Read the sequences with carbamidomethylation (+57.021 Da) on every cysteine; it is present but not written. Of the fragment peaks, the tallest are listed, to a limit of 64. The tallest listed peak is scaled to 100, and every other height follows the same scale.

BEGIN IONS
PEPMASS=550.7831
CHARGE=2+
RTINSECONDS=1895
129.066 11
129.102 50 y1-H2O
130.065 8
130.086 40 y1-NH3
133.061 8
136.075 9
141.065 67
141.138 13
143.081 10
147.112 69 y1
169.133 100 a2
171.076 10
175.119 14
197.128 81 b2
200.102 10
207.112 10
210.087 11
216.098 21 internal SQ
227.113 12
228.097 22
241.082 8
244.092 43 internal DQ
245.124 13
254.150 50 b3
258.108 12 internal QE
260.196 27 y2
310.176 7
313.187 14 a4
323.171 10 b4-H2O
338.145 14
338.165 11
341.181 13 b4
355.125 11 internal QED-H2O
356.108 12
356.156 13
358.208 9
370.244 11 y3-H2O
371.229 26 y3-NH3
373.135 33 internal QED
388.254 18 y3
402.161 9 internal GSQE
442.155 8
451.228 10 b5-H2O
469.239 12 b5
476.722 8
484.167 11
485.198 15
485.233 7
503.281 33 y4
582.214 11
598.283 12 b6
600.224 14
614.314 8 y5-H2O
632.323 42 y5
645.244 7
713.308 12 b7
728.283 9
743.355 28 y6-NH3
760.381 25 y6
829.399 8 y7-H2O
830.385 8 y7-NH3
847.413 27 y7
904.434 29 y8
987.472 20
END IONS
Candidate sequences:
#1 [Delta:H(2)C(2)]-LGGSQEDQIK	fairly confident, 90%
Mods: an acetaldehyde adduct on the N-terminus | Neutral mass: 1099.552 Da | Stretches of unproven order: L1-G2

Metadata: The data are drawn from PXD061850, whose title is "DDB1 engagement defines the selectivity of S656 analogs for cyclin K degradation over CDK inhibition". Species sampled: Homo sapiens. Sample details: strain: OCI-AML5; material: cells. Enzyme: trypsin. Fragment spectra were generated by HCD and measured on Q Exactive HF.